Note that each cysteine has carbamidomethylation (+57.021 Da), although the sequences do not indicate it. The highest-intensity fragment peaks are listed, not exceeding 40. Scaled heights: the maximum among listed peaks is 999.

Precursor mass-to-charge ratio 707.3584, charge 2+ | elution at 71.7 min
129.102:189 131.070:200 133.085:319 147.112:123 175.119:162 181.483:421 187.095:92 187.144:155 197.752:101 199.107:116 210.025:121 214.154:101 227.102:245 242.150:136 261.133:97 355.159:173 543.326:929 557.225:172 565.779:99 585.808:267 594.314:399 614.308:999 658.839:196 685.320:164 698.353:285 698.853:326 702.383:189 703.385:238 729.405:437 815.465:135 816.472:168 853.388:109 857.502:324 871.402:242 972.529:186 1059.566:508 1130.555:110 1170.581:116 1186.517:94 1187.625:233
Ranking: {"PEQSDKWPTAVR": "99%"}
Mods: none
Mass error: -1.8 ppm
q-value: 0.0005
Source protein: Leucine--tRNA ligase, cytoplasmic (LARS1, Q9P2J5)
Location: 694-705
Precursor neutral mass: 1412.702 Da
Peptide ends: one end was not made by the enzyme
Order not fixed by the main ion series: P8-V11
Ions assigned: 175.119 y1; 199.107 a2; 227.102 b2; 355.159 b3; 543.326 y5; 557.225 b5; 585.808 y10-NH3++; 594.314 y10++; 658.839 y11++; 685.320 b6; 698.353 prec-H2O++; 698.853 prec-NH3++; 729.405 y6; 853.388 b7-H2O; 857.502 y7; 871.402 b7; 972.529 y8; 1059.566 y9; 1170.581 y10-NH3; 1187.625 y10

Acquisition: Source species: Homo sapiens. Conditions of this sample: strain: HEK293T; material: cells; genotype: overexpression of FLAG-tagged LARS; extract: anti-FLAG affinity purification, in-gel digest of LARS band. Protein digestion was performed with trypsin. The data come from Orbitrap Eclipse.